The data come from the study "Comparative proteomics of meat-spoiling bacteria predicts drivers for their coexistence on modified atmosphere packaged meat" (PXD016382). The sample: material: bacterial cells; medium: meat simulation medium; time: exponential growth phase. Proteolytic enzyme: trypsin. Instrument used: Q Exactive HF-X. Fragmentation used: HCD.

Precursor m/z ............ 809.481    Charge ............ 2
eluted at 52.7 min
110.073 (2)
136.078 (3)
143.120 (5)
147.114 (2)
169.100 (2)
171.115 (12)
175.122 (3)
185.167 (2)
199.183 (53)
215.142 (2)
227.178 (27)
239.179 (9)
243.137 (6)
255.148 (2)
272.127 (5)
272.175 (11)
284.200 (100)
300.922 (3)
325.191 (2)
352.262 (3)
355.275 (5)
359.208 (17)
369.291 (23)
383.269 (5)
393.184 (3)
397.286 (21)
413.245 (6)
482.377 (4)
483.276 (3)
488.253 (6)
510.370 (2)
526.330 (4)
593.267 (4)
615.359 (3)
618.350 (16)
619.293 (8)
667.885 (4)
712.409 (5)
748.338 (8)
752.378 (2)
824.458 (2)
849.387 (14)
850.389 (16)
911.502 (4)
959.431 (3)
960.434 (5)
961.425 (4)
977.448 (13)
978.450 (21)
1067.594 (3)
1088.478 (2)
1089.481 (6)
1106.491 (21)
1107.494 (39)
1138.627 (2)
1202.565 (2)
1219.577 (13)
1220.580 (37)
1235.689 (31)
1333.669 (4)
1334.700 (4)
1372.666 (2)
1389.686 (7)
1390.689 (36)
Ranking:
* VAIVPAGVSELVAAGHK 0.99
Modified residues: none; Formula: C73H124N20O21; Theoretical neutral mass: 1616.9250 Da; Backbone bonds with an ion: 8 of 16; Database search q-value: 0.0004; Taxon: Carnobacterium maltaromaticum; Neutral mass: 1616.947 Da
Assigned peaks:
| m/z | ion |
|---|---|
| 110.07 | immonium H |
| 143.12 | a(2) |
| 147.11 | y(1) |
| 171.12 | b(2) |
| 284.20 | b(3) |
| 325.19 | VPAG internal |
| 355.28 | a(4) |
| 383.27 | b(4) |
| 413.25 | ELVA internal |
| 483.28 | y(5) |
| 618.35 | y(13)^2+ |
| 667.89 | y(14)^2+ |
| 911.50 | y(9) |
| 1067.59 | y(11) |
| 1138.63 | y(12) |
| 1235.69 | y(13) |
Likely co-fragmented peptide: IIGLLEQTEMESPR/2 at m/z 808.43, with y(1) 175.12, b(2) 227.18, y(2) 272.18, y(3) 359.21, b(4) 397.29, y(4) 488.25, b(5) 510.37, y(5) 619.29, y(6) 748.34, y(7) 849.39, y(8) 977.45, y(9) 1106.49, y(10) 1219.58, y(12) 1389.69